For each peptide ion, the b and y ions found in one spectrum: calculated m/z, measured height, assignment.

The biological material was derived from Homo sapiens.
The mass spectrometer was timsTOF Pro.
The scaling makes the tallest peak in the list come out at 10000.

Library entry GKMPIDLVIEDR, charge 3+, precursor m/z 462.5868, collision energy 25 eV
[317.164, 5933] b3
[414.217, 6758] b4
[419.188, 3103] y3
[527.301, 1517] b5
[532.273, 10000] y4
[631.341, 6758] y5
[642.328, 4622] b6
[744.425, 5171] y6
[755.412, 3518] b7
[854.480, 4482] b8
[859.452, 897] y7

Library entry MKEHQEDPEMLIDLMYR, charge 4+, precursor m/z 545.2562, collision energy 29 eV
[338.182, 4102] y2
[449.690, 4016] b7(2+)
[469.223, 6323] y3
[526.244, 2734] b4
[562.737, 5386] b9(2+)
[582.307, 10000] y4
[628.258, 3035] b10(2+)
[654.303, 4358] b5
[684.800, 3845] b11(2+)
[697.334, 4529] y5
[698.336, 3718] y11(2+)
[783.345, 6196] b6
[810.418, 8677] y6
[898.372, 3975] b7
[923.502, 2350] y7
[1124.468, 2693] b9
[1255.508, 1581] b10

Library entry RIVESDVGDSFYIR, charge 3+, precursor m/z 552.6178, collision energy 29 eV
[270.192, 576] b2
[288.203, 3086] y2
[293.171, 3662] b5(2+)
[369.261, 864] b3
[428.730, 4856] b8(2+)
[429.211, 1605] y7(2+)
[451.266, 2839] y3
[498.303, 3457] b4
[585.336, 5513] b5
[598.335, 8149] y4
[685.367, 7324] y5
[700.362, 10000] b6
[741.367, 3499] b13(2+)
[799.431, 1029] b7
[800.394, 3333] y6
[856.452, 2017] b8
[857.415, 6377] y7
[971.479, 2634] b9
[1058.511, 1605] b10

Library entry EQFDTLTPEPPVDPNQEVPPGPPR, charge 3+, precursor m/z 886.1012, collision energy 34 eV
[310.679, 10000] y6(2+)
[488.764, 10000] y9(2+)
[520.204, 6582] b4
[594.312, 9229] y11(2+)
[620.352, 7607] y6
[734.336, 5898] b6
[798.412, 6836] y15(2+)
[835.383, 3589] b7
[911.460, 5640] y17(2+)
[961.984, 5469] y18(2+)
[1061.479, 854] b9

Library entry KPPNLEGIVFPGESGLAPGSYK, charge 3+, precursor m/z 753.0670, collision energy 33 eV
[276.145, 2607] y5(2+)
[310.176, 1144] y2
[340.192, 3032] b6(2+)
[368.703, 3352] b7(2+)
[397.208, 1197] y3
[425.245, 2659] b8(2+)
[437.251, 798] b4
[454.230, 1595] y4
[474.779, 3005] b9(2+)
[504.753, 1941] y10(2+)
[533.264, 2527] y11(2+)
[548.313, 2394] b10(2+)
[550.335, 745] b5
[551.282, 5693] y5
[581.791, 10000] y12(2+)
[596.840, 2128] b11(2+)
[622.320, 4016] y6
[625.351, 3962] b12(2+)
[655.325, 2500] y13(2+)
[679.377, 2739] b6
[689.872, 2739] b13(2+)
[735.404, 2527] y7
[736.399, 3005] b7
[761.899, 1941] b15(2+)
[792.425, 4761] y8
[818.441, 1117] b16(2+)
[849.483, 2898] b8
[853.959, 3271] b17(2+)
[854.433, 2128] y17(2+)
[879.457, 2367] y9
[902.486, 1144] b18(2+)
[910.975, 2473] y18(2+)
[948.551, 5557] b9
[1008.500, 665] y10
[1065.521, 4973] y11
[1095.620, 7871] b10
[1162.574, 3564] y12
[1249.694, 239] b12
[1309.642, 319] y13
[1378.737, 1809] b13

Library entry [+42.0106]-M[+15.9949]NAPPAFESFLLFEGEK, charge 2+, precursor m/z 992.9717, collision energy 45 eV
[304.096, 7290] b2
[375.133, 9028] b3
[462.219, 5762] y4
[472.186, 5693] b4
[609.288, 10000] y5
[640.276, 7085] b6
[722.372, 6318] y6
[835.456, 5210] y7
[1069.556, 6665] y9
[1198.599, 4097] y10
[1513.757, 5762] y13
[1610.810, 625] y14

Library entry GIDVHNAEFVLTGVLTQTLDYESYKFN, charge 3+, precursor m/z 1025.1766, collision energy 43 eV
[408.224, 6431] y3
[522.267, 6001] b5
[636.310, 8716] b6
[704.325, 7573] y11(2+)
[950.425, 7573] y7
[1065.452, 10000] y8
[1082.526, 7002] b10
[1178.536, 7573] y9
[1195.611, 8999] b11

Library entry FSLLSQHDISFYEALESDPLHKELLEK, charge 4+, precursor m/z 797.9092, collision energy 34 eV
[235.108, 4429] b2
[276.155, 3423] y2
[389.239, 3892] y3
[461.276, 7314] b4
[464.730, 6240] b8(2+)
[521.272, 5840] b9(2+)
[553.832, 10000] y9(2+)
[631.366, 9600] y5
[654.862, 1477] y11(2+)
[676.366, 4766] b6
[719.383, 8525] y12(2+)
[759.461, 3757] y6
[775.925, 1544] y13(2+)
[784.375, 6240] b13(2+)
[811.443, 6177] y14(2+)
[819.894, 8657] b14(2+)
[875.965, 4766] y15(2+)
[876.436, 4497] b15(2+)
[896.520, 7583] y7
[928.452, 5435] b8
[957.496, 4966] y16(2+)
[1041.536, 4900] b9
[1074.547, 1879] y18(2+)
[1106.657, 5371] y9

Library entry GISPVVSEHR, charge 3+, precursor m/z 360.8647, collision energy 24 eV
[258.145, 1893] b3
[312.178, 3491] y2
[355.198, 4319] b4
[441.220, 3608] y3
[454.266, 5386] b5
[528.253, 8521] y4
[627.321, 10000] y5
[726.389, 592] y6
[823.442, 4438] y7

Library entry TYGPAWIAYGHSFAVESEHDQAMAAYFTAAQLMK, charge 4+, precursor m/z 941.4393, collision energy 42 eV
[590.333, 6748] y5
[661.370, 6748] y6
[676.309, 10000] b6
[762.418, 6099] y7
[909.486, 3577] y8
[1209.543, 3252] b22(2+)
[1310.582, 5771] b24(2+)
[1452.160, 732] y26(2+)

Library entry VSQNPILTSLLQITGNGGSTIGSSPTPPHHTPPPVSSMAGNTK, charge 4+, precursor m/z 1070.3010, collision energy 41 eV
[248.160, 6348] y2
[419.225, 5478] y4
[429.209, 2381] b4
[490.262, 1746] y5
[496.247, 1587] y10(2+)
[526.262, 5637] b5
[593.300, 5954] y12(2+)
[639.346, 9284] b6
[752.430, 4366] b7
[829.409, 4841] y16(2+)
[853.478, 6031] b8
[877.936, 10000] y17(2+)
[940.510, 6189] b9
[1020.502, 9207] y20(2+)
[1053.594, 3570] b10
[1088.541, 3887] y11
[1092.529, 6430] y22(2+)
[1149.071, 9284] y23(2+)
[1166.678, 4604] b11
[1185.593, 3332] y12
[1294.737, 3570] b12
[1300.132, 5872] y27(2+)
[1407.821, 2064] b13
[1436.188, 4524] y30(2+)
[1508.868, 2064] b14

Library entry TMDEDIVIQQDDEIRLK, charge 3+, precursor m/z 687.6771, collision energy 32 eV
[416.298, 3577] y3
[508.772, 7085] y8(2+)
[529.382, 3643] y4
[572.801, 4966] y9(2+)
[658.425, 5894] y5
[678.878, 4702] y11(2+)
[705.276, 3577] b6
[735.420, 6558] y12(2+)
[773.452, 6357] y6
[792.933, 1259] y13(2+)
[804.344, 2715] b7
[857.455, 3376] y14(2+)
[888.479, 4172] y7
[914.968, 10000] y15(2+)
[1016.537, 6157] y8
[1144.596, 2715] y9
[1173.546, 1589] b10
[1257.680, 3577] y10

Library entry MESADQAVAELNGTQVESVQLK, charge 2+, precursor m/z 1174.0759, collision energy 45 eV
[388.255, 4556] y3
[419.159, 5444] b4
[487.324, 3787] y4
[534.186, 2959] b5
[574.356, 4792] y5
[662.245, 3728] b6
[703.398, 4082] y6
[733.282, 3608] b7
[802.467, 2367] y7
[832.351, 10000] b8
[903.388, 3137] b9
[930.525, 5029] y8
[1031.573, 2722] y9
[1032.430, 3254] b10
[1088.595, 3906] y10
[1145.514, 4497] b11
[1202.638, 3196] y11
[1259.557, 2959] b12
[1315.722, 2012] y12
[1417.626, 3372] b14
[1444.764, 1538] y13
[1515.801, 2664] y14